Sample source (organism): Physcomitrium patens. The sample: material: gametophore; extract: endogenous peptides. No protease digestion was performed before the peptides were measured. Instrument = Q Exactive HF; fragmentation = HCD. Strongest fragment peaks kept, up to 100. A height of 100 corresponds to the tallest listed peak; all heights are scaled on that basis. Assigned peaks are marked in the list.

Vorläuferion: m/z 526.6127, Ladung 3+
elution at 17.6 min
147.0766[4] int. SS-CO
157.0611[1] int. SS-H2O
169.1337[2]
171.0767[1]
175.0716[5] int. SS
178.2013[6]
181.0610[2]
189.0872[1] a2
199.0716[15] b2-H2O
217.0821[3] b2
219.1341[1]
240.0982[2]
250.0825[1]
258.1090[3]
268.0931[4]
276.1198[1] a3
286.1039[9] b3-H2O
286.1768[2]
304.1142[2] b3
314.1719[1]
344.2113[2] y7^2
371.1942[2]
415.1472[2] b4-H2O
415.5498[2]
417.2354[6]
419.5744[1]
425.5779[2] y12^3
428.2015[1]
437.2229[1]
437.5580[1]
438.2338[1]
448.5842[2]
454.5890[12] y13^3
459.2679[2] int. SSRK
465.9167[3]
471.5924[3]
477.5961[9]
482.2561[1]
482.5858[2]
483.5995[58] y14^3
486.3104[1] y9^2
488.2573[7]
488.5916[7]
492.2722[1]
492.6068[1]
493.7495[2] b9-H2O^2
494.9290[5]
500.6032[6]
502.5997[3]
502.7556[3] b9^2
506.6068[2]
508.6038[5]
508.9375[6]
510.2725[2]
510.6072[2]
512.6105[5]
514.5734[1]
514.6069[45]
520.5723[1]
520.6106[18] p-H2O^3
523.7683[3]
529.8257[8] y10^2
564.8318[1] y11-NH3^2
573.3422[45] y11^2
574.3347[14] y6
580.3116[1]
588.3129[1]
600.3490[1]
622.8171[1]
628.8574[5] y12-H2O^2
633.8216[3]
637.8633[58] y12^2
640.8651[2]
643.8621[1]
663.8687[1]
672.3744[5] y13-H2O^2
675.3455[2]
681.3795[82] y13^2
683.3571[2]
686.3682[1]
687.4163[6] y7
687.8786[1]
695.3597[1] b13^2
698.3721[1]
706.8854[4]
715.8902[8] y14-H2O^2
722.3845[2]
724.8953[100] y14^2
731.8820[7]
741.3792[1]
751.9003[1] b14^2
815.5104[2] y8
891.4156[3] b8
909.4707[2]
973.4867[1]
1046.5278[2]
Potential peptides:
- [Acetyl]-SSSESSRKLARTGLG: 0.99
PTMs: acetylation on the N-terminus
Chemical formula: C63H112N22O25
Calculated monoisotopic mass: 1576.8169 Da
Precursor error: -0.4 ppm
Bonds covered: 11 of 14
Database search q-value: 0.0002
Order taken from the database: A10-G13